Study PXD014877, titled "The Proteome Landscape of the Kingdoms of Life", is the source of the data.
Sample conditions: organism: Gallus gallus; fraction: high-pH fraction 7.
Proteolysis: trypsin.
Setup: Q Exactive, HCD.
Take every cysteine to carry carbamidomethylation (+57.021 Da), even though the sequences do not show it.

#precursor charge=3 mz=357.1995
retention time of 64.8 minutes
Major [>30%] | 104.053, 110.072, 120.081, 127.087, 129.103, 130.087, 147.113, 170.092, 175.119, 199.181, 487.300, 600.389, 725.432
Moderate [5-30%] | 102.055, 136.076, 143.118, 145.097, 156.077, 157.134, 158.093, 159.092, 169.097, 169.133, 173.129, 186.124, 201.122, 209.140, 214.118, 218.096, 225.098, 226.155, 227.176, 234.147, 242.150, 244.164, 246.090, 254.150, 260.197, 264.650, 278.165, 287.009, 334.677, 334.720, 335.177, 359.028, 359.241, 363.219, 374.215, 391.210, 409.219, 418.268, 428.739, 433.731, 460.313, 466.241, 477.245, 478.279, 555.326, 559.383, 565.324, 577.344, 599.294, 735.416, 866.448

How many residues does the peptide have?
10 residues in total.

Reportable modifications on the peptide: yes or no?
No, none to report.

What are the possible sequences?
VNMGIHSALK - secure

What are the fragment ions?
imm(M) 104.053, imm(H) 110.072, y1-H2O 129.103, y1-NH3 130.087, y1 147.113, a2 186.124, y4-NH3++ 201.122, b2 214.118, y2 260.197, y5++ 278.165, y7++ 363.219, internal-IHSA 409.219, y4 418.268, y8++ 428.739, y9-NH3++ 477.245, y5 555.326, y7 725.432

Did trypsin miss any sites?
Zero missed sites.

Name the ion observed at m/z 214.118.
The ion b2 gives the peak at m/z 214.118; it corresponds to the first 2 residues (VN), charge 1+.